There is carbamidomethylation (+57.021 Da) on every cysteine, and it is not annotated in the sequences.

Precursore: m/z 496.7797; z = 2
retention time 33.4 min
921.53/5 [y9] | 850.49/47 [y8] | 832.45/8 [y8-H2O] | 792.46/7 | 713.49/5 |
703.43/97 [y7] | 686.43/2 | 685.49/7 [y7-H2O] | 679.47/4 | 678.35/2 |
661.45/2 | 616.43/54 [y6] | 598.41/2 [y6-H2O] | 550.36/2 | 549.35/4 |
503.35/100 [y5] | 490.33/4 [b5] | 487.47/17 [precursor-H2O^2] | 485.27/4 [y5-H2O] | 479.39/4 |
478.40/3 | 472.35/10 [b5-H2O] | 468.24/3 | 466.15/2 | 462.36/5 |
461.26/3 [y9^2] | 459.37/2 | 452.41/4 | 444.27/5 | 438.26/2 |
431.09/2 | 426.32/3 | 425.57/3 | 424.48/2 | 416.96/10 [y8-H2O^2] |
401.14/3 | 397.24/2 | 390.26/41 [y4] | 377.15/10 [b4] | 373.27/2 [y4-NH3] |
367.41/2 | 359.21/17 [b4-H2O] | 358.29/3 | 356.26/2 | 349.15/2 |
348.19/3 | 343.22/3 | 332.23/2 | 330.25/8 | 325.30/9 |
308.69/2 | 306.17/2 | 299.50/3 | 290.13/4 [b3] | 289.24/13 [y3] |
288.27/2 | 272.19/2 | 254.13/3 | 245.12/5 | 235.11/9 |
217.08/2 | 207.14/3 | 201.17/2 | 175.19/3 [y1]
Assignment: AAFSILTGGR [99%]
Modifications: none
Intensity explained: 76%
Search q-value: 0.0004
Precursor neutral mass: 991.545 Da

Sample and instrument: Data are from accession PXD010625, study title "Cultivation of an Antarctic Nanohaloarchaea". Sample details: run type: fraction series; organism: Candidatus Nanohaloarchaeum antarcticus with Halorubrum lacusprofundi (enrichment co-culture); material: cells (whole cell protein extract); extract: SDS-PAGE gel slice, in-gel trypsin digest; fraction: gel slice below 52 kDa. Digestion enzyme: trypsin. Recorded on Orbitrap Fusion Lumos. The fragment scans are low resolution (about ±0.5 m/z).